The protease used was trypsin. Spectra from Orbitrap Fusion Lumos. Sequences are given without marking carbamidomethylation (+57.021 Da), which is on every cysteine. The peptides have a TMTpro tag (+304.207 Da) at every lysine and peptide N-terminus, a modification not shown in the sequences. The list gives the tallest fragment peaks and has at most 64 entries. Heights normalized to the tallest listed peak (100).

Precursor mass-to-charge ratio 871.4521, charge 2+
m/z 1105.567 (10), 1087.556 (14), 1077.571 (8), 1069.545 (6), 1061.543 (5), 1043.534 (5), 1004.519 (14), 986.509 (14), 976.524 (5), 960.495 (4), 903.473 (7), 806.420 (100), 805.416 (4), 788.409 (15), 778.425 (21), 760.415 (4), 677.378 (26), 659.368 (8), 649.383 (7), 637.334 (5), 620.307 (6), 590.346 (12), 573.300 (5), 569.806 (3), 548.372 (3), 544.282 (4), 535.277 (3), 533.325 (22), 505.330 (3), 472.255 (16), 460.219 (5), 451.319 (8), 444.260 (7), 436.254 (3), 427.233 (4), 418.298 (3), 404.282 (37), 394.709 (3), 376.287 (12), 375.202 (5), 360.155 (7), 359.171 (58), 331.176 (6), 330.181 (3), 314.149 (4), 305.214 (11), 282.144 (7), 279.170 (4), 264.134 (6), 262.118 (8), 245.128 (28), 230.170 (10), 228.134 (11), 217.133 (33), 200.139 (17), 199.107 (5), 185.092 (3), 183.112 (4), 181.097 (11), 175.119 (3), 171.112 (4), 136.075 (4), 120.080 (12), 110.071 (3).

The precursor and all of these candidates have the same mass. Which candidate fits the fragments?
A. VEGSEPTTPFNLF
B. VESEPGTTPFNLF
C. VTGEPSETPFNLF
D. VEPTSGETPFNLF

A, sequence VEGSEPTTPFNLF. Matched b and y ions per candidate: 10 for A, 7 for B, 6 for C and 6 for D.

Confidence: very strong
Assignments: b5 806.420 | int PFN 359.171 | b1 404.282 | int PF-CO 217.133 | int PF 245.128 | b4 677.378 | b2 533.325 | a5 778.425 | int NL-CO 200.139 | int PFNL 472.255 | b5-H2O 788.409 | b7-H2O 986.509 | b7 1004.519 | b8-H2O 1087.556 | b3 590.346 | a1 376.287 | immonium F 120.080 | int PT-H2O 181.097 | cleaved tag 305.214 | int NL 228.134 | b8 1105.567 | int FN 262.118 | b4-H2O 659.368 | a8 1077.571 | a4 649.383 | b6 903.473 | y5-NH3 620.307 | a7 976.524 | y5 637.334 | y3-H2O 375.202 | int TPFN 460.219 | int PT 199.107 | y2 279.170 | int PT-CO 171.112 | a2 505.330